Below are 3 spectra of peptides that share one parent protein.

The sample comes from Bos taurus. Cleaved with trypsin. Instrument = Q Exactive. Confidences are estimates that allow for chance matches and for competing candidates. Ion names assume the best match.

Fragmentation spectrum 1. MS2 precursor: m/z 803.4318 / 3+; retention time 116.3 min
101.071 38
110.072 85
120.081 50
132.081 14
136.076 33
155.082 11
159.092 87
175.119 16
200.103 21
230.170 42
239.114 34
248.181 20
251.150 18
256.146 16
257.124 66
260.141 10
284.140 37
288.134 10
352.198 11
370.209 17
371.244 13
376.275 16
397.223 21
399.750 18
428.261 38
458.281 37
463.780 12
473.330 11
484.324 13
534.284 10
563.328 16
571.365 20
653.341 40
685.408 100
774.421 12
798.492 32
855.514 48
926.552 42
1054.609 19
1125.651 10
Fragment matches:
* 257.124 = y_2 +HT
* 370.209 = y_3 +L
* 653.341 = y_5 +PW
* 458.281 = b_2 +[+229.1629]-LD
* 571.365 = b_3 +L
* 685.408 = b_4 +N
* 798.492 = b_5 +L
* 855.514 = b_6 +G
* 926.552 = b_7 +A
* 1054.609 = b_8 +Q
* 1125.651 = b_9 +A
* 239.114 = y_2-H2O
* 352.198 = y_3-H2O
* 200.103 = int(AQ)
* 251.150 = int(LH)
* 256.146 = int(PW-CO)
* 260.141 = int(TW-CO)
* 284.140 = int(PW)
* 288.134 = int(TW)
* 397.223 = int(LPW)
* 534.284 = int(PWLH)
* 101.071 = imm Q
* 110.072 = imm H
* 159.092 = imm W
* 230.170 = cleaved tag
Shortlist:
#1 [+229.1629]-LDLNLGAQATWTELPWLHT	99%

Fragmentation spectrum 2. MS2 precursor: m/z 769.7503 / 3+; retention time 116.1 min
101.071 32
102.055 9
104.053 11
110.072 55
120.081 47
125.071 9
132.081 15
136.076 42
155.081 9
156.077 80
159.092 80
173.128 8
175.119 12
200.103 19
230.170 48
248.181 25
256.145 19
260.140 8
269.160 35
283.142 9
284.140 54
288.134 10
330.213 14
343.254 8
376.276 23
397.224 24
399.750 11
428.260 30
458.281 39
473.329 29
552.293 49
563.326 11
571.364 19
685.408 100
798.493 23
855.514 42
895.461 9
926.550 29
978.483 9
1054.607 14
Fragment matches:
* 156.077 = y_1 +H
* 269.160 = y_2 +L
* 552.293 = y_4 +PW
* 895.461 = y_7 +TEL
* 343.254 = b_1 +[+229.1629]-L
* 458.281 = b_2 +D
* 571.364 = b_3 +L
* 685.408 = b_4 +N
* 798.493 = b_5 +L
* 855.514 = b_6 +G
* 926.550 = b_7 +A
* 1054.607 = b_8 +Q
* 200.103 = int(AQ)
* 256.145 = int(PW-CO)
* 260.140 = int(TW-CO)
* 284.140 = int(PW)
* 288.134 = int(TW)
* 397.224 = int(LPW)
* 101.071 = imm Q
* 102.055 = imm E
* 110.072 = imm H
* 159.092 = imm W
* 230.170 = cleaved tag
Shortlist:
#1 [+229.1629]-LDLNLGAQATWTELPWLH	99%

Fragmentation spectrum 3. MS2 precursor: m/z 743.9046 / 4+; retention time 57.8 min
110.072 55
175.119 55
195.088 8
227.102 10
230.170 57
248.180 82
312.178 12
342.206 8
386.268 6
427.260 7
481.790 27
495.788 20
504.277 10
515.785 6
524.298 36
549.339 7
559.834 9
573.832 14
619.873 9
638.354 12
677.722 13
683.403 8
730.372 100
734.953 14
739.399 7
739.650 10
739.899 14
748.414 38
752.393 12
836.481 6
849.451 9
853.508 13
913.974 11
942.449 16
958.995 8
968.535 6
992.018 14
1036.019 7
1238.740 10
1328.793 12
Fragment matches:
* 175.119 = y_1 +R
* 504.277 = y_4 +VTE
* 730.372 = y_6 +PE
* 942.449 = y_8 +PD
* 849.451 = y_14 2+
* 913.974 = y_15 2+ +E
* 992.018 = y_17 2+ +GV
* 386.268 = b_1 +[+229.1629]-R
* 683.403 = b_4 +APE
* 342.206 = b_4 2+
* 853.508 = b_6 +LG
* 427.260 = b_6 2+
* 495.788 = b_7 2+ +H
* 524.298 = b_8 2+ +G
* 573.832 = b_9 2+ +V
* 638.354 = b_10 2+ +E
* 752.393 = b_13 2+ +GGN
* 677.722 = b_16 3+ +VAK[+229.1629]
* 748.414 = b_18 3+ +PD
* 836.481 = b_6-NH3
* 515.785 = b_8-NH3 2+
* 739.399 = prec-H2O 4+
* 739.650 = prec-NH3 4+
* 195.088 = int(GH)
* 227.102 = int(PE)
* 110.072 = imm H
* 230.170 = cleaved tag
* 739.899 = prec-NH3 4+ 13C
Shortlist:
#1 [+229.1629]-RAPELGHGVEGGNVAK[+229.1629]PDPEVTER	99%

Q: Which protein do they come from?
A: Hemopexin (HPX, Q3SZV7).

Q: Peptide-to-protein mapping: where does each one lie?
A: RAPELGHGVEGGNVAKPDPEVTER (28-51), LDLNLGAQATWTELPWLH (376-393), LDLNLGAQATWTELPWLHT (376-394).

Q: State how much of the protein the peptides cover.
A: They cover 43 of 459 residues (9%).